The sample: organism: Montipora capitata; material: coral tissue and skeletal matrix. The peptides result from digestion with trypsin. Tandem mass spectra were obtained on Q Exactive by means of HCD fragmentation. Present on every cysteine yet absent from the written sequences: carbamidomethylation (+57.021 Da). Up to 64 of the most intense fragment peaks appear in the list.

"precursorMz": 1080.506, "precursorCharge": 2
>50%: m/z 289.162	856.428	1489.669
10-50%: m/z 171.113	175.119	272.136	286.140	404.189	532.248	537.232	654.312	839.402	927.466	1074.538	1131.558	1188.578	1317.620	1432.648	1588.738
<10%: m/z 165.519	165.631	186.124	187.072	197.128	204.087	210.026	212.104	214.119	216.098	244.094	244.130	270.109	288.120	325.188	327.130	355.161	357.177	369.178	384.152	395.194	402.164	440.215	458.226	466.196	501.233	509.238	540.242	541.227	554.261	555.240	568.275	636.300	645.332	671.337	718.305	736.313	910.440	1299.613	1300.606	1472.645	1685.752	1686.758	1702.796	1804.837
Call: GIDATNVGDEGGFAPNIQDNR (firm)
Modified residues: none; Molecular formula: C89H138N28O35; Explained intensity: 85%; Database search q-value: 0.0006; Specificity: one end was not made by the enzyme; Residues whose order the peaks leave open: G1-I2, P15-N16
Peak assignments: y7 (856.428); y14 (1489.669); y2 (289.162); y11 (1188.578); y8 (927.466); y12 (1317.620); b3 (286.140); y4 (532.248); y15 (1588.738); y10 (1131.558); y13 (1432.648); y7-NH3 (839.402); y1 (175.119); y3 (404.189); b2 (171.113); b7-NH3 (654.312); y9 (1074.538); y2-NH3 (272.136); internal TN (216.098); y14-NH3 (1472.645); y16 (1702.796); internal DAT-H2O (270.109); y12-H2O 13C (1300.606); y12-H2O (1299.613); b6-H2O (554.261); internal DA (187.072); y5 (645.332); y16-NH3 13C (1686.758); internal NV-CO (186.124); internal PNIQD (568.275); b4 (357.177); internal DAT (288.120); y8-NH3 (910.440); b5 (458.226); b7 (671.337); internal PN (212.104); internal PNI (325.188); internal DATN (402.164); b5-H2O (440.215); y16-NH3 (1685.752); internal NV (214.119); b6-NH3 (555.240); internal QD (244.094)